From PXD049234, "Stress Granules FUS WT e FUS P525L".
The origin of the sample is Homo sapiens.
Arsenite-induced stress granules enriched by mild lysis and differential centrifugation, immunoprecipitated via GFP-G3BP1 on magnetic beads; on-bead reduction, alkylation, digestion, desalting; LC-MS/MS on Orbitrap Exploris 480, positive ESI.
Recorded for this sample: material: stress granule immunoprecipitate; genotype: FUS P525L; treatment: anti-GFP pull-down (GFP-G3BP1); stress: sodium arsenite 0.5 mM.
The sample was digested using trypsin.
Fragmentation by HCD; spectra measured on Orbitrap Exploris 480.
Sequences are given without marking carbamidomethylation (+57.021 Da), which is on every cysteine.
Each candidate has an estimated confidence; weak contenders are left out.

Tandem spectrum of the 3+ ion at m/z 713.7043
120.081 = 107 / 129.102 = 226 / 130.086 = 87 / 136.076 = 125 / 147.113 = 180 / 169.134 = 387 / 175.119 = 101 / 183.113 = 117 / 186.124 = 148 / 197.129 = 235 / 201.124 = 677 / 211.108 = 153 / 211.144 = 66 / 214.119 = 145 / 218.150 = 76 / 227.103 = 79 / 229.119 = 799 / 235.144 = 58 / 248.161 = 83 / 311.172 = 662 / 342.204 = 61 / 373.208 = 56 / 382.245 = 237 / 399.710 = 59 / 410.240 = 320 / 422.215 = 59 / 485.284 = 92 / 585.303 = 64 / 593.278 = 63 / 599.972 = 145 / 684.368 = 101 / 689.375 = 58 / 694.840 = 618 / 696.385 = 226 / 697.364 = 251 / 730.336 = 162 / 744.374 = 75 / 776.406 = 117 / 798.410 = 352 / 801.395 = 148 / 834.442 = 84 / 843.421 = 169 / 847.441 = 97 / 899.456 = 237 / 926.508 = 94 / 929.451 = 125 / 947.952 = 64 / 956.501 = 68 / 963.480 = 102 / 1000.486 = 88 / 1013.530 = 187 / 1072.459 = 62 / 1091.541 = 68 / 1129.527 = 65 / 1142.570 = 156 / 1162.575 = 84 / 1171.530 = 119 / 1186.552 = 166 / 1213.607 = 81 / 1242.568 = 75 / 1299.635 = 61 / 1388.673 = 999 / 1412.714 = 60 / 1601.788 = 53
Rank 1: EVIPVNVPEAQEEMKEVAK [confident, 99%]
Monoisotopic mass: 2138.0929 Da; Precursor mass error: -0.9 ppm; Backbone bonds with an ion: 11 of 18; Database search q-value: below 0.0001; From protein: Bifunctional glutamate/proline--tRNA ligase (EPRS1, P07814); Organism: Homo sapiens
Marked peaks: 147.113: y1 | 218.150: y2 | 834.442: y7 | 963.480: y8 | 1091.541: y9 | 1162.575: y10 | 1388.673: y12 | 694.840: y12^2+ | 744.374: y13^2+ | 1601.788: y14 | 801.395: y14^2+ | 899.456: y16^2+ | 599.972: y16^3+ | 229.119: b2 | 342.204: b3 | 129.102: y1-H2O | 130.086: y1-NH3 | 211.108: b2-H2O | 201.124: a2 | 169.134: int(PV-CO) | 186.124: int(VN-CO) | 197.129: int(PV) | 211.144: int(IP) | 214.119: int(VN) | 227.103: int(PE) | 311.172: int(PVN) | 410.240: int(PVNV)
Likely co-fragmented peptide: ERVEAVNMAEGIIHDTETK (3+, m/z 714.69): 248.161: y2 | 585.303: b5 | 593.278: y5 | 684.368: b6 | 730.336: y6 | 798.410: b7 | 843.421: y7 | 929.451: b8 | 956.501: y8 | 1000.486: b9 | 1013.530: y9 | 1129.527: b10 | 1142.570: y10 | 1186.552: b11 | 1213.607: y11 | 1299.635: b12 | 1412.714: b13